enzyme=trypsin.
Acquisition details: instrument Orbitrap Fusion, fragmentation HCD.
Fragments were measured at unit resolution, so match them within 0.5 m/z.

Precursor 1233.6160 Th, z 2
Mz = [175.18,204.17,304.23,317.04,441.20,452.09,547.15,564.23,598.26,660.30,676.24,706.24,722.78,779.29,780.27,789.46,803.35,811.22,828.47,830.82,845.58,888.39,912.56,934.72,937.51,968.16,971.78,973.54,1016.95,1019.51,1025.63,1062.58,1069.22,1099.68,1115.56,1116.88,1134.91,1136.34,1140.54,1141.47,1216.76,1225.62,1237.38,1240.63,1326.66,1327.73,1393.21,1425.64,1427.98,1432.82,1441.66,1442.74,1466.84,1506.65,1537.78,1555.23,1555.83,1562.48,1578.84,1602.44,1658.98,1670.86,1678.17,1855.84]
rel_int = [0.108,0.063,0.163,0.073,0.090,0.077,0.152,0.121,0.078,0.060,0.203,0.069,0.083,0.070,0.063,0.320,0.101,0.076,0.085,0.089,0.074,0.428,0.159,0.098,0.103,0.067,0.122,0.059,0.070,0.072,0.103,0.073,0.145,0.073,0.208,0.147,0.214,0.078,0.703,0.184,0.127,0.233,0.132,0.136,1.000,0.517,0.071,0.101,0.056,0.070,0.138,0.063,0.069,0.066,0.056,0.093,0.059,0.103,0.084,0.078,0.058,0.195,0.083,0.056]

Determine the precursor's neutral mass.
2465.217 Da; that is (m/z − 1.00728) times 2.

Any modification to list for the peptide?
No modifications to list.

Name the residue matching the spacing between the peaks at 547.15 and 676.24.
A difference of 129.09 is observed; it matches glutamate (E), residue mass 129.04.

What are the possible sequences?
VVNQGNGKDLDPNNIVLEQDER (high, 99%)

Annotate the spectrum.
175.18 -> y1, 304.23 -> y2, 547.15 -> y4, 676.24 -> y5, 789.46 -> y6, 888.39 -> y7, 1115.56 -> y9, 1326.66 -> y11, 1441.66 -> y12, 1134.91 -> y20(2+), 441.20 -> b4, 912.56 -> b9, 1025.63 -> b10, 1140.54 -> b11, 1237.38 -> b12, 1578.84 -> b15, 1537.78 -> y13-NH3, 779.29 -> b8-H2O, 1141.47 -> b11 13C, 1327.73 -> y11 13C, 1442.74 -> y12 13C

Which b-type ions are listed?
b4, b9, b10, b11, b12 and b15.

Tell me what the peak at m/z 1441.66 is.
The ion y12 gives the peak at m/z 1441.66; it corresponds to the last 12 residues (DPNNIVLEQDER), charge 1+.

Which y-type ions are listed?
y1, y2, y4, y5, y6, y7, y9, y11, y12 and y20.